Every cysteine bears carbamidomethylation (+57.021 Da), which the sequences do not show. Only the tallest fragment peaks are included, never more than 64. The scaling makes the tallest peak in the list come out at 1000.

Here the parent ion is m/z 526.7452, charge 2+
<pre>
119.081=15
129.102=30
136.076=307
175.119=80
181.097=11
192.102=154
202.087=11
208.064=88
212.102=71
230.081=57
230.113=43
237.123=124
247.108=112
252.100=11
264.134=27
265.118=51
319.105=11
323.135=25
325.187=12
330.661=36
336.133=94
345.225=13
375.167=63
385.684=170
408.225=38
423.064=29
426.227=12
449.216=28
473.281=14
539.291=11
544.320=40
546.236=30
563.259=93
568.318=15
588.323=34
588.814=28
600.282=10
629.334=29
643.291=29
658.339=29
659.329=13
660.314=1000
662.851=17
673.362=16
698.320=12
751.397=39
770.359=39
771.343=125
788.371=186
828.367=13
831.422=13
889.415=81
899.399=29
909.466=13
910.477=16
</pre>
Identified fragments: 660.31 is y5; 136.08 is imm. Y; 788.37 is y6; 771.34 is y6-NH3; 237.12 is a2; 247.11 is b2-H2O; 563.26 is y4; 889.42 is y7; 175.12 is y1; 212.10 is internal TQ-H2O; 375.17 is b3-H2O; 265.12 is b2; 230.11 is internal TQ; 330.66 is y5++; 546.24 is y4-NH3; 643.29 is y5-NH3
Shortlist:
- YTQPN[Deamidated]ICR [99%]
Share of listed intensity explained: 66% | Source protein: DNA replication licensing factor MCM6 (MCM6, Q14566) | Residues: 174-181 | Precursor neutral mass: 1051.476 Da

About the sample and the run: The sample material stems from Homo sapiens. For digestion, trypsin was used. MS/MS fragmentation: HCD.